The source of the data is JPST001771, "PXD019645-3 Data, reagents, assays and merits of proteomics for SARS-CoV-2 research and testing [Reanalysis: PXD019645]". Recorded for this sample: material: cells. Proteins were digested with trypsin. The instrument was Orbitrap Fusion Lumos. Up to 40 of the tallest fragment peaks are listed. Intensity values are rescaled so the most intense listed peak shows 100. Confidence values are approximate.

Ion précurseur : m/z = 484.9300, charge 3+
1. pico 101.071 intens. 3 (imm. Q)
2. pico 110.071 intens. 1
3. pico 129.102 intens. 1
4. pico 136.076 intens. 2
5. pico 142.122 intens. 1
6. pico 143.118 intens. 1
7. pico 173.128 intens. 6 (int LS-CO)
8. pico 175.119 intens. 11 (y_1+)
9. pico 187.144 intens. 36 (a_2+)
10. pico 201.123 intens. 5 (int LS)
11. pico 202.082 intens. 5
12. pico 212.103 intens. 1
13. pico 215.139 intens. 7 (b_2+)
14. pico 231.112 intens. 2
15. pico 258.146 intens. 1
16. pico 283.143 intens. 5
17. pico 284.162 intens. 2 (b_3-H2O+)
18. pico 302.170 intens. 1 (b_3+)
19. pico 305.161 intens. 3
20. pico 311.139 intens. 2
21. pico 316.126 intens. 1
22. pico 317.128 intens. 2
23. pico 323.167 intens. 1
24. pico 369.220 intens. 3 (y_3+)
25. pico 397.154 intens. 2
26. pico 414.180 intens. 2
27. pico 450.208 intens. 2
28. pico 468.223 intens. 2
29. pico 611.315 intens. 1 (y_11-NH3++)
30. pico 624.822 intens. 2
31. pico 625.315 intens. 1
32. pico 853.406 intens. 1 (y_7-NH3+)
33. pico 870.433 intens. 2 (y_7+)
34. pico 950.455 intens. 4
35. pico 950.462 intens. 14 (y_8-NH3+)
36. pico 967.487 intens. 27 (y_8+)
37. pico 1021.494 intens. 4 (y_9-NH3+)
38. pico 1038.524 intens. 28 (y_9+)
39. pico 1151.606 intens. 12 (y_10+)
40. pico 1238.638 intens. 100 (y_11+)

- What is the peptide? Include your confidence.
  1. TLSIAPGQC(cam)RPPR (0.99)

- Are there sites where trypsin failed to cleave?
  No site was missed.

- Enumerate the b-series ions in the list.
  b2 and b3.

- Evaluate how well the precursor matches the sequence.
  Calc. m/z 484.9295, error +1.0 ppm.